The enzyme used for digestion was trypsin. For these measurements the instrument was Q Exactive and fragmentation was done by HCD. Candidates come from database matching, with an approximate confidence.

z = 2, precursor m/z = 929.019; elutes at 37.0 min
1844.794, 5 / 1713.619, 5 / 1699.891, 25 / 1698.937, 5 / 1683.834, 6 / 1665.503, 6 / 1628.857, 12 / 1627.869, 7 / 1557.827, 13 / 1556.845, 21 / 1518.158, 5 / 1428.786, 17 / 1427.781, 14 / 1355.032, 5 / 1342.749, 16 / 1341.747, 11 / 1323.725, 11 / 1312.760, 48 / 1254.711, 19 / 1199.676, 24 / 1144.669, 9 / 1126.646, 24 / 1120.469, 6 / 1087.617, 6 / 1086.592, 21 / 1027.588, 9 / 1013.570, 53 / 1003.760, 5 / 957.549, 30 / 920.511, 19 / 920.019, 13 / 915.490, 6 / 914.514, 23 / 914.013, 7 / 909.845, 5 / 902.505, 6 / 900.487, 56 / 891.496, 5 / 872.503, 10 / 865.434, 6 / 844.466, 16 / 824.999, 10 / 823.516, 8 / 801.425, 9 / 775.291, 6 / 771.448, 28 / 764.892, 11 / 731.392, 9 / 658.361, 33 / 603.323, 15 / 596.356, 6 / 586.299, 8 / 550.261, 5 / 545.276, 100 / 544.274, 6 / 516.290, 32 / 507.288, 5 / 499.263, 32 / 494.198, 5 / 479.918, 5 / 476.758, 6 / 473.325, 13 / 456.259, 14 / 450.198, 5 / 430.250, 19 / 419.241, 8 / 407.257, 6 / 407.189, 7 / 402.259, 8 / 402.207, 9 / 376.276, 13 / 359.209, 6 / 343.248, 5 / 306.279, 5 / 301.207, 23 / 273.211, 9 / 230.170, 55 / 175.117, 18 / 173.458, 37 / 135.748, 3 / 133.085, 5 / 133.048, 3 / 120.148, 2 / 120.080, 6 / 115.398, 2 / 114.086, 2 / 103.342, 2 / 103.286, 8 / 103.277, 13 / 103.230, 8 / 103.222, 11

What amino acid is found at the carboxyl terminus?
Residue: arginine (R).

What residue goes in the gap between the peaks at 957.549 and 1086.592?
Delta = 129.043; match: glutamate (E) (residue mass 129.043).

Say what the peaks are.
imm(F)	120.080
y1	175.117
tag ion	230.170
a1	273.211
b1	301.207
y3-NH3	402.207
a2	402.259
y3	419.241
b2	430.250
y4-NH3	499.263
y4	516.290
b3	545.276
y5-NH3	586.299
y5	603.323
b4	658.361
y6	731.392
b5	771.448
y7	844.466
b6	900.487
precursor-H2O^2	920.019
precursor-NH3^2	920.511
y8	957.549
b7	1013.570
y9	1086.592
b8	1126.646
y10	1199.676
b9	1254.711
y11	1312.760
b10-H2O	1323.725
b10	1341.747
b10 iso1	1342.749
y12	1427.781
y12 iso1	1428.786
y13	1556.845

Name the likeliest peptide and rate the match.
[TMT6plex]-AEDILELLQSPPFR
Confidence: high, 99%
Alternatives: none in contention